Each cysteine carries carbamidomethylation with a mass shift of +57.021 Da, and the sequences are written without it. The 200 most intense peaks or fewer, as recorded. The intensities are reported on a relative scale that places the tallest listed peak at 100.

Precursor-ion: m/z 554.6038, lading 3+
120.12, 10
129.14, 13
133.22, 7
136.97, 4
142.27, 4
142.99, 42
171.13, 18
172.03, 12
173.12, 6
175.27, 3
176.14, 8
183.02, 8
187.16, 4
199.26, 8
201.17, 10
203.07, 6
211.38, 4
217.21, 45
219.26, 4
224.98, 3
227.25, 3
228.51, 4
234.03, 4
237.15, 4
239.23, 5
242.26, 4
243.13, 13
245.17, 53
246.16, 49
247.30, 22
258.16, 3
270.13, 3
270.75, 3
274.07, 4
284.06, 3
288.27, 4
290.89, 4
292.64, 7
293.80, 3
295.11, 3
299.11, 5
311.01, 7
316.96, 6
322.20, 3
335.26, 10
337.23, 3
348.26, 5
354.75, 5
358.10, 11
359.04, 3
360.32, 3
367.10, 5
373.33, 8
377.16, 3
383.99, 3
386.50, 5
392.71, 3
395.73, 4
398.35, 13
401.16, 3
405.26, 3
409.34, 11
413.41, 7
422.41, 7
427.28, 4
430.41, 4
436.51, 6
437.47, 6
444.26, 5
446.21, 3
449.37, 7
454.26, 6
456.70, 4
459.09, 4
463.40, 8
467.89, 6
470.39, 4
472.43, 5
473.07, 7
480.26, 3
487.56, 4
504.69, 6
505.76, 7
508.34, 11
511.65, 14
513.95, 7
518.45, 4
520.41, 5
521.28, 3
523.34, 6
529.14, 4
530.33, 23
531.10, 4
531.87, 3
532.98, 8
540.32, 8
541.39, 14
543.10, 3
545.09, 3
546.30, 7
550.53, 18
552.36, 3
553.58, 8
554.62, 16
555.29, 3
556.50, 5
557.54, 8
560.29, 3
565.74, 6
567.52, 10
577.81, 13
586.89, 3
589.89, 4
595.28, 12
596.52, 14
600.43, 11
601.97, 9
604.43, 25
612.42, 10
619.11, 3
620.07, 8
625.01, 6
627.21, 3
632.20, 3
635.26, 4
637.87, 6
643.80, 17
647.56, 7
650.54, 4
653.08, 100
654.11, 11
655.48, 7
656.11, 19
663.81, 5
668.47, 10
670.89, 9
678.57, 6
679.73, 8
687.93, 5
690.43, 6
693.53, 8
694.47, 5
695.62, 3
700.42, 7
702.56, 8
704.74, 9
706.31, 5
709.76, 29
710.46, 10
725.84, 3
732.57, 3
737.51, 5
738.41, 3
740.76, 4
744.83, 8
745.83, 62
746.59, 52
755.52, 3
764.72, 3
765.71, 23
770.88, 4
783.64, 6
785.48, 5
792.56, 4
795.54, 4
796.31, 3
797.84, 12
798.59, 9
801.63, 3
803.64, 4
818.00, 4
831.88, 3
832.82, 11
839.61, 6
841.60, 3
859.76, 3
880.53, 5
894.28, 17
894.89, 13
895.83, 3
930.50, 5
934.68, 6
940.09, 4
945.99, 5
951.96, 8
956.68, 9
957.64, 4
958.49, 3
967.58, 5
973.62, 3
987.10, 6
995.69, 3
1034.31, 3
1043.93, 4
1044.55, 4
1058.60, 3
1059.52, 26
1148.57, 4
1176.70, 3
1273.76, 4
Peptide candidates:
#1 MLLPGESHFTTSDAR, probability 99%
Mods: none
Calculated monoisotopic mass: 1660.7879 Da
Precursor error: +1.0 ppm
Backbone bonds with an ion: 3 of 14
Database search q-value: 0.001
Observed mass: 1660.790 Da
Order taken from the database: M1-L2, G5-R15
Identified fragments: y12^2 (653.08) | b2 (245.17) | a2 (217.21) | y13^2 (709.76) | y11^2 (604.43) | b3 (358.10) | imm F (120.12) | b3 M+1 (359.04)

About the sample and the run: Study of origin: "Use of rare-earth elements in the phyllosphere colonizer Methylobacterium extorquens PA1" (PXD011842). The biological source of the sample is Methylorubrum extorquens PA1. Sample conditions: strain: PA1; material: bacterial cells. Peptides were produced with trypsin as the protease. For these measurements the instrument was Orbitrap Fusion and fragmentation was done by HCD. Fragments were measured at unit resolution, so match them within 0.5 m/z.